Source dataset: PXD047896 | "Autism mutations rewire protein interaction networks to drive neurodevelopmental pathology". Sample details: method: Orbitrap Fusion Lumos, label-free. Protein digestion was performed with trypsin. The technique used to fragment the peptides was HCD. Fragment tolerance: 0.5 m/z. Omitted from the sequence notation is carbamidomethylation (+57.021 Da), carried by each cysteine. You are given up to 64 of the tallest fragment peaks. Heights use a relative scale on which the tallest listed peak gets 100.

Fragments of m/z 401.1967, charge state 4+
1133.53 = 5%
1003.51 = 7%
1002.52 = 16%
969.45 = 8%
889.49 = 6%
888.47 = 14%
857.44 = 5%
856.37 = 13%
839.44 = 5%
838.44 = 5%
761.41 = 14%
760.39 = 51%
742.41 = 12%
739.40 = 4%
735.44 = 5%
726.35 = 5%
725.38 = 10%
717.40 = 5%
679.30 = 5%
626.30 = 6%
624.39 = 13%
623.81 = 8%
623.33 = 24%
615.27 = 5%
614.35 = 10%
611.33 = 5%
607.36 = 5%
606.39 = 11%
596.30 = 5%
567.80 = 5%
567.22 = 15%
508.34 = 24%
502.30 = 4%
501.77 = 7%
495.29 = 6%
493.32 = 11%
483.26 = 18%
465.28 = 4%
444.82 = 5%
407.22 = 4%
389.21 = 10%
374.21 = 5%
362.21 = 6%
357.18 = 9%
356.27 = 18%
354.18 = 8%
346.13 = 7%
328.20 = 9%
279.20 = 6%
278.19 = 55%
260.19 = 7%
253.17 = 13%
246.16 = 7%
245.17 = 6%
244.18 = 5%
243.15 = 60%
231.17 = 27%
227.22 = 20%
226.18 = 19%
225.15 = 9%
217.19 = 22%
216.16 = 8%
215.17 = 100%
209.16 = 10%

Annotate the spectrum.
278.19  y_2 +MK
407.22  y_3 +E
508.34  y_4 +T
623.33  y_5 +D
760.39  y_6 +H
888.47  y_7 +Q
444.82  y_7^2+
1002.52  y_8 +N
501.77  y_8^2+
1133.53  y_9 +M
567.22  y_9^2+
623.81  y_10^2+ +L
227.22  b_2 +LL
356.27  b_3 +E
260.19  y_2-H2O
389.21  y_3-H2O
606.39  y_5-NH3
742.41  y_6-H2O
679.30  y_11-H2O^2+
209.16  b_2-H2O
328.20  a_3
607.36  y_5-NH3 isotope
761.41  y_6 isotope
889.49  y_7 isotope
1003.51  y_8 isotope

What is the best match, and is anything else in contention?
#1 LLELMNQHDTEMK, probability 0.99